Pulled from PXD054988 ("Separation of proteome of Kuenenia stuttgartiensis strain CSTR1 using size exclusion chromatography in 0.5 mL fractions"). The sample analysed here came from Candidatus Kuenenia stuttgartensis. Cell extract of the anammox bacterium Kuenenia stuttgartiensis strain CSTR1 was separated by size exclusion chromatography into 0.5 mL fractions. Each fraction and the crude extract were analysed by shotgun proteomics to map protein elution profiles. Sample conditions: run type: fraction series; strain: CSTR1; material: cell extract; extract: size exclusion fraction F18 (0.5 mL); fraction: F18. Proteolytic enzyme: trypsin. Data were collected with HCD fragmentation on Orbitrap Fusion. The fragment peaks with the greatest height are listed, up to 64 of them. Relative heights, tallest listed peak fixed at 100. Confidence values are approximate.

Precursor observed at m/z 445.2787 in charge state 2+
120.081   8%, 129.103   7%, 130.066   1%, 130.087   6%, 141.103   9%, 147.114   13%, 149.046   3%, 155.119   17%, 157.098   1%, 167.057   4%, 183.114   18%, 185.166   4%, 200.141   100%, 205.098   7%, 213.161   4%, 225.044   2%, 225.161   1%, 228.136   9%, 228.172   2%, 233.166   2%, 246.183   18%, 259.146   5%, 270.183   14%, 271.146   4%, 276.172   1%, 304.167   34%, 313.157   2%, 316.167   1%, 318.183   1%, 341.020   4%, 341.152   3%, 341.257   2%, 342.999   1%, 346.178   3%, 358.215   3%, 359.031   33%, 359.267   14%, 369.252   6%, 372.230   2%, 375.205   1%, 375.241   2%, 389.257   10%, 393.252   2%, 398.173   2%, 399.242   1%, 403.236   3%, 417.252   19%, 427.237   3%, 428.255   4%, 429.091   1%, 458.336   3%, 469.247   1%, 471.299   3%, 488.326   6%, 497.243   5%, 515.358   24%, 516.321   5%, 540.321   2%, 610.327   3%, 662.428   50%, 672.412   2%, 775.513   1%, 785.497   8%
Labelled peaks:
120.081: immonium F
129.103: y1-H2O
130.087: y1-NH3
147.114: y1
157.098: internal GV
185.166: internal VL-CO
200.141: a2
205.098: internal FG
213.161: internal VL
228.136: b2
228.172: y2-H2O
246.183: y2
270.183: internal GVL
304.167: internal FGV
318.183: internal IFG
341.257: y3-H2O
359.267: y3
369.252: internal GVLV
375.205: b3
417.252: internal IFGV
458.336: y4
515.358: y5
662.428: y6
775.513: y7
Top candidate: NIFGVLVK [secure, 99%]
PTMs: none
Chemical formula: C43H72N10O10
Theoretical neutral mass: 888.5433 Da
Precursor mass error: -0.5 ppm
Protein: Putative phosphoglucomutase (pgm, A0A6G7GY81)
Protein positions: 340-347
Observed mass: 888.543 Da
Order not shown by the fragments: none